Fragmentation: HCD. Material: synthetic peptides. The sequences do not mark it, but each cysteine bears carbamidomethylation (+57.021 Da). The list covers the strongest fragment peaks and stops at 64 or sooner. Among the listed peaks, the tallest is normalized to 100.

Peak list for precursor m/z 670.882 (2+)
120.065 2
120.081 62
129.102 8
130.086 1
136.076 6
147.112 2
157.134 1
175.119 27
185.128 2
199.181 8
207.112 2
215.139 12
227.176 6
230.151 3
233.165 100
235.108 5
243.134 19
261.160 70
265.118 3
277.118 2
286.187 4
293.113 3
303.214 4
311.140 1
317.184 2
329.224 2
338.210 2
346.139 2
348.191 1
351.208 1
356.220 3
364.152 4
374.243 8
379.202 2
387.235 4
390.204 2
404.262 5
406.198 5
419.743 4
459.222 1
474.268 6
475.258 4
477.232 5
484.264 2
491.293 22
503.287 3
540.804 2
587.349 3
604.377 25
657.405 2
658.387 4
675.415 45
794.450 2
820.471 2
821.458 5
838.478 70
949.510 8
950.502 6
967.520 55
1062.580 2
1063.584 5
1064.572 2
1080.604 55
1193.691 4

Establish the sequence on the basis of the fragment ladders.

Given a precursor m/z of 670.882 and a charge of 2+, the neutral mass equals 1339.749 Da.

y fragments, read from the C-terminus, starting with one water and one proton (19.018):
y1 175.119: +156.101 = R
y2 303.214: +128.095 = K
y3 404.262: +101.048 = T
y4 491.293: +87.031 = S
y5 604.377: +113.084 = L/I
y6 675.415: +71.038 = A
y7 838.478: +163.063 = Y
y8 967.520: +129.042 = E
y9 1080.604: +113.084 = L/I
y10 1193.691: +113.087 = L/I
Between the last y ion and the whole peptide (MH+): 147.07 = F

From a start of one proton (1.007), the b ions read from the N-terminal end:
b2 261.160: +260.153 = a gap that may be F + L/I (this step gives no order)
b3 374.243: +113.083 = L/I
b4 503.287: +129.044 = E

Answer: the peptide is FLLEYALSTKR, with calculated mass 1339.750 Da. The mass differences alone cannot distinguish L from I.

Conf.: firm
Ions assigned: 120.081 Imm-F | 136.076 Imm-Y | 157.134 int(AL-CO) | 175.119 y1 | 185.128 int(AL) | 199.181 int(LL-CO) | 207.112 int(YA-CO) | 215.139 int(LE-CO) | 227.176 int(LL) | 230.151 int(TK) | 233.165 a2 | 235.108 int(YA) | 243.134 int(LE) | 261.160 b2 | 265.118 int(EY-CO) | 286.187 y2-NH3 | 293.113 int(EY) | 303.214 y2 | 317.184 int(STK) | 338.210 y6 2+ | 346.139 int(EYA-H2O) | 348.191 int(YAL) | 356.220 int(LLE) | 364.152 int(EYA) | 374.243 b3 | 387.235 y3-NH3 | 404.262 y3 | 406.198 int(LEY) | 419.743 y7 2+ | 474.268 y4-NH3 | 475.258 y8-H2O 2+ | 477.232 int(LEYA) | 484.264 y8 2+ | 491.293 y4 | 503.287 b4 | 540.804 y9 2+ | 587.349 y5-NH3 | 604.377 y5 | 657.405 y6-H2O | 658.387 y6-NH3 | 675.415 y6 | 820.471 y7-H2O | 821.458 y7-NH3 | 838.478 y7 | 949.510 y8-H2O | 950.502 y8-NH3 | 967.520 y8 | 1063.584 y9-NH3 | 1080.604 y9 | 1193.691 y10